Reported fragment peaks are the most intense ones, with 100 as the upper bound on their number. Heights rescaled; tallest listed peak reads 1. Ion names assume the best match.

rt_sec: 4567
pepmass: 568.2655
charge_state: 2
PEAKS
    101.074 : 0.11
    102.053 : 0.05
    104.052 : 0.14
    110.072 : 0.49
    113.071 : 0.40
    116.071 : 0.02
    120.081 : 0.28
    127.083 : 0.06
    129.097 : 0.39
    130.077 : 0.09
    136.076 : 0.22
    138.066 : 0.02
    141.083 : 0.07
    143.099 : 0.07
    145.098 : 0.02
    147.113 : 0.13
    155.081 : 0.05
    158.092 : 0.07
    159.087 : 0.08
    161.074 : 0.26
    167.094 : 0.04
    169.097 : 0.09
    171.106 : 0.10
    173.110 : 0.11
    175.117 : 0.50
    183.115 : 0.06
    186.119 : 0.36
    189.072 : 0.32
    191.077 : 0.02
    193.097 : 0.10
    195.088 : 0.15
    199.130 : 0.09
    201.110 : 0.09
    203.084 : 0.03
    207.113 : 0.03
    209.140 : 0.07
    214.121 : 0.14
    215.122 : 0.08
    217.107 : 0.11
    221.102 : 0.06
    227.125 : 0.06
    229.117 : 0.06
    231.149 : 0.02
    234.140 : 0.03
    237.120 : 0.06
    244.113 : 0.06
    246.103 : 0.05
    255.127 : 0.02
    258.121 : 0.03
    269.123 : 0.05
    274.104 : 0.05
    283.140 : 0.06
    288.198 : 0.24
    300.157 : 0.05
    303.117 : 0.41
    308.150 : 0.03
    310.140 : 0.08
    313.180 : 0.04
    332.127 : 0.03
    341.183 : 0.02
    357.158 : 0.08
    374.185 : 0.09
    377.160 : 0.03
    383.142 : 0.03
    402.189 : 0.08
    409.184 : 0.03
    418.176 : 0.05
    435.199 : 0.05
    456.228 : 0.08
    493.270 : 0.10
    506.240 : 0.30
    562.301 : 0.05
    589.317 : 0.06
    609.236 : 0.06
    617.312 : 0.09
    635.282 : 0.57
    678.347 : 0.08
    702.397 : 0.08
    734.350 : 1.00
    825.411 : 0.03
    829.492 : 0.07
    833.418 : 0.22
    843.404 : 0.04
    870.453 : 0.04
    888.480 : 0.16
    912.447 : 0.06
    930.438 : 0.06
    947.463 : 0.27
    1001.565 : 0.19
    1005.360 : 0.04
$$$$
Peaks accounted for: y1 +R (175.12), y3 +ME (435.20), y4 +A (506.24), y5 +E (635.28), y6 +V (734.35), y7 +V (833.42), y8 +N (947.46), b2 +GM (189.07), y1-NH3 (158.09), y3-NH3 (418.18), y8-NH3 (930.44), a2 (161.07), internal VEA (300.16), internal EAM (332.13), Imm-M (104.05)
Top hit: GMNVVEAMER [very strong]
Modified residues: none; Elemental formula: C45H78N14O16S2; Error: +0.2 ppm; Matched intensity: 35%; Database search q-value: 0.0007; Neutral mass: 1134.516 Da; Termini: one end was not made by the enzyme; Residues whose order the peaks leave open: G1-M2, M8-E9

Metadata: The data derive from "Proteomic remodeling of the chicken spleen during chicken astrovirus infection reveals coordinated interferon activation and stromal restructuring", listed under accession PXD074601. The sample was prepared from Gallus gallus. The sample: strain: specific-pathogen-free White Leghorn; material: spleen; time: 4 days post-infection. The enzyme used for digestion was trypsin. The instrument in this experiment was Q Exactive.